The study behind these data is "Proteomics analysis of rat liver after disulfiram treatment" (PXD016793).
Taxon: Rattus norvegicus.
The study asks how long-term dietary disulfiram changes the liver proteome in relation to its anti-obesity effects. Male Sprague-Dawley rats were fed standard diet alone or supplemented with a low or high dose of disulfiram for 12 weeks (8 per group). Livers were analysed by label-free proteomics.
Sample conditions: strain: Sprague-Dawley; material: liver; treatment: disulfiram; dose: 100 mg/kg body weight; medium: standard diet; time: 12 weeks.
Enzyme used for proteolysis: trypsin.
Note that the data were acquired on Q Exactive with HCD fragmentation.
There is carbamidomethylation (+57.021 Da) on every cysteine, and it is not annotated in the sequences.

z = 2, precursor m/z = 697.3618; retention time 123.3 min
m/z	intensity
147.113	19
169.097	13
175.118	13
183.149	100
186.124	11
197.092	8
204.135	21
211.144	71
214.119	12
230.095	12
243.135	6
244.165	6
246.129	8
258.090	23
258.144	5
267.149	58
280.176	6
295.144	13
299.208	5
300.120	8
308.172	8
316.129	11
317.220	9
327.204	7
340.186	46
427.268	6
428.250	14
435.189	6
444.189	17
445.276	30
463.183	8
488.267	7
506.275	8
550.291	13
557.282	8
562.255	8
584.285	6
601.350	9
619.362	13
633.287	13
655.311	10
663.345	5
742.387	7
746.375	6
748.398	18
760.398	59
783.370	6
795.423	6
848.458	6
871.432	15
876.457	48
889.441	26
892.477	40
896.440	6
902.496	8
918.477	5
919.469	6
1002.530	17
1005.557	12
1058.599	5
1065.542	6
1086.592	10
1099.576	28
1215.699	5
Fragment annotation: {"y1": 147.113, "y2-H2O": 186.124, "y2": 204.135, "a2": 267.149, "b2": 295.144, "y3-H2O": 299.208, "y3": 317.220, "internal PLE": 340.186, "y4-H2O": 427.268, "y4-NH3": 428.250, "internal PW(diox)Q": 444.189, "y4": 445.276, "y9^2": 550.291, "internal PLEPW(diox)": 655.311, "y5": 663.345, "y6": 760.398, "internal PLEPW(diox)Q": 783.370, "y7-H2O": 871.432, "y7": 889.441, "y8": 1002.530, "y9": 1099.576}
Likeliest peptide: FFPLEPW(diox)QIGK (confidence 90%)
PTMs: dioxidation on W7; Molecular formula: C69H96N14O17; Theoretical neutral mass: 1392.7078 Da; Matched intensity: 42%; Bond coverage: 9 of 10; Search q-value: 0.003; Taxon: Rattus norvegicus; Measured neutral mass: 1392.709 Da; Order taken from the database: none